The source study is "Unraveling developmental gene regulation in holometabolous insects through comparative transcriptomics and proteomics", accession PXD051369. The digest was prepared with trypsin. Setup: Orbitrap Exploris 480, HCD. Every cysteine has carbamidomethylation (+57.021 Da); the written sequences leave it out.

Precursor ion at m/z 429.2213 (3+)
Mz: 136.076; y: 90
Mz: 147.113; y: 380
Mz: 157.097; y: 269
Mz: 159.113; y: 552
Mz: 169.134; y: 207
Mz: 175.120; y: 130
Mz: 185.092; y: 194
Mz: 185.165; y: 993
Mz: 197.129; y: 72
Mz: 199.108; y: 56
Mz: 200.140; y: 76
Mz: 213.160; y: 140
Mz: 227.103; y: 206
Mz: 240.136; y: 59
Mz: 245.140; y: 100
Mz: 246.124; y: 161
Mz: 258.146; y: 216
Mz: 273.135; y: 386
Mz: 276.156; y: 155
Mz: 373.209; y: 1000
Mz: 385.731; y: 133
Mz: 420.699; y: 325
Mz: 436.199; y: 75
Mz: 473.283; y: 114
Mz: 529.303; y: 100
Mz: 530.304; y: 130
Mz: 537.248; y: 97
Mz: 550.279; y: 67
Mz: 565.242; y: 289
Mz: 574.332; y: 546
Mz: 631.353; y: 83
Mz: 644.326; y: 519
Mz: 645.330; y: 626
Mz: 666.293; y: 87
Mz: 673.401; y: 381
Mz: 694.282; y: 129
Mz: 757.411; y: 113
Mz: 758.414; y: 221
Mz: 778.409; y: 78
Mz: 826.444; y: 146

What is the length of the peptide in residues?
11 residues.

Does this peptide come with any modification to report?
No reportable modification.

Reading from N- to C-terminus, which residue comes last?
Lysine (K)

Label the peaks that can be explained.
{"y1": 147.11, "y2": 276.16, "y7": 826.44, "y9^2+": 550.28, "b7": 758.41, "y2-H2O": 258.15, "a2": 159.11}

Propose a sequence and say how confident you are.
1. SVSWGLKDHEK (very high)